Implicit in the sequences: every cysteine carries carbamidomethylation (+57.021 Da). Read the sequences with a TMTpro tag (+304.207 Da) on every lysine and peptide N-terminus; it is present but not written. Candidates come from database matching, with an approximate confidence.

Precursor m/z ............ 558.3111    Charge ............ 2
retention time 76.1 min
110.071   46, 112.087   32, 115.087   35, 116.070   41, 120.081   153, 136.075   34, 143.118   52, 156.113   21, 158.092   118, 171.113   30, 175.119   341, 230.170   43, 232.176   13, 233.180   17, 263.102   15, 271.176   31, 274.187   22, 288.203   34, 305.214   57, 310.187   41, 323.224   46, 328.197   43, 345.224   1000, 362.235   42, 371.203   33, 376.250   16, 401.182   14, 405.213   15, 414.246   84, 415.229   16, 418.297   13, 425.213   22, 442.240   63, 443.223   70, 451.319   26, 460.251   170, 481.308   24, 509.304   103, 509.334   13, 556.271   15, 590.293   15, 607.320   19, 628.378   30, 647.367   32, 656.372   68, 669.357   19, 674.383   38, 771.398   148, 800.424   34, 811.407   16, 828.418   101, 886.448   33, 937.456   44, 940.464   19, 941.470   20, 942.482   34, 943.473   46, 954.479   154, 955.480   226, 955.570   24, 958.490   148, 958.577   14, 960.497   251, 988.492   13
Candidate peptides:
1. GFFN[+0.9840]GLR (prob. 99%)
PTMs: deamidation on N4
Formula: C46[13C]7H79N11[15N]2O13
Theoretical neutral mass: 1114.6096 Da
Share of listed intensity explained: 61%
Bonds covered: 6 of 6
Organism: Homo sapiens
Residues whose order the peaks leave open: none
Fragment annotation: imm R-NH3 = 112.087; imm F = 120.081; GL-CO internal = 143.118; y1-NH3 = 158.092; GL internal = 171.113; y1 = 175.119; FN[+0.9840] internal = 263.102; y2-NH3 = 271.176; y2 = 288.203; cleaved tag = 305.214; y3-NH3 = 328.197; y3 = 345.224; b1 = 362.235; y4-H2O = 442.240; y4-NH3 = 443.223; y4 = 460.251; a2 = 481.308; b2 = 509.304; y5-NH3 = 590.293; y5 = 607.320; a3 = 628.378; b3 = 656.372; b4 = 771.398; a5 = 800.424; b5 = 828.418

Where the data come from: The sample was prepared from Homo sapiens. Proteins were proteolysed with trypsin. Measured on Orbitrap Exploris 480 (HCD).